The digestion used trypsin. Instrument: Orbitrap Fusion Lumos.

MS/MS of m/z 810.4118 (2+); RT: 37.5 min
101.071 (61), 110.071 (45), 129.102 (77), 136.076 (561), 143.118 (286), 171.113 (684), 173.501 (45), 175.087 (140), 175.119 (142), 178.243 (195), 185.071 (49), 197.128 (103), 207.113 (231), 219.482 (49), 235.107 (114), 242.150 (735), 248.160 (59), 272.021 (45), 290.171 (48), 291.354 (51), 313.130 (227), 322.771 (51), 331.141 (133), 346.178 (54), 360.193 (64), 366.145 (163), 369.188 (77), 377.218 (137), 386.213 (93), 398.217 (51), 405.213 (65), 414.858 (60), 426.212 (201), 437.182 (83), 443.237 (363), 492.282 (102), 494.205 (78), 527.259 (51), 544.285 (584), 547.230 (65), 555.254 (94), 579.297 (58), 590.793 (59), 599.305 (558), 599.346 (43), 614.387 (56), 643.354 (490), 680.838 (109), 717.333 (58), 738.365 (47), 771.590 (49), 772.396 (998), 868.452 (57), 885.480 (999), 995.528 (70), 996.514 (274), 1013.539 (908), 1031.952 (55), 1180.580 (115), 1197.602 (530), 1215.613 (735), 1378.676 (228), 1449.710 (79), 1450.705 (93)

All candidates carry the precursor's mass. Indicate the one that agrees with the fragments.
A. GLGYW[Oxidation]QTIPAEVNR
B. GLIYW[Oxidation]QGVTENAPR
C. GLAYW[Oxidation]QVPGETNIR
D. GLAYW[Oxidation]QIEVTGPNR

Option D, GLAYW[Oxidation]QIEVTGPNR.

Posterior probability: 90%
Matched peaks:
| m/z | ion |
|---|---|
| 101.07 | imm. Q |
| 136.08 | imm. Y |
| 143.12 | a(2) |
| 171.11 | b(2) |
| 175.12 | y(1) |
| 207.11 | internal AY-CO |
| 235.11 | internal AY |
| 242.15 | b(3) |
| 331.14 | internal W[Oxidation]Q |
| 366.15 | internal YW[Oxidation] |
| 369.19 | y(3)-NH3 |
| 377.22 | a(4) |
| 386.21 | y(3) |
| 405.21 | b(4) |
| 426.21 | y(4)-NH3 |
| 437.18 | internal AYW[Oxidation] |
| 443.24 | y(4) |
| 494.21 | internal YW[Oxidation]Q |
| 527.26 | y(5)-NH3 |
| 544.29 | y(5) |
| 599.31 | y(10)-H2O++ |
| 643.35 | y(6) |
| 680.84 | y(11)-H2O++ |
| 717.33 | b(6)-H2O |
| 772.40 | y(7) |
| 868.45 | y(8)-NH3 |
| 885.48 | y(8) |
| 995.53 | y(9)-H2O |
| 996.51 | y(9)-NH3 |
| 1013.54 | y(9) |
| 1197.60 | y(10)-H2O |
| 1215.61 | y(10) |
| 1378.68 | y(11) |
| 1449.71 | y(12) |
| 1450.71 | y(12) M+1 |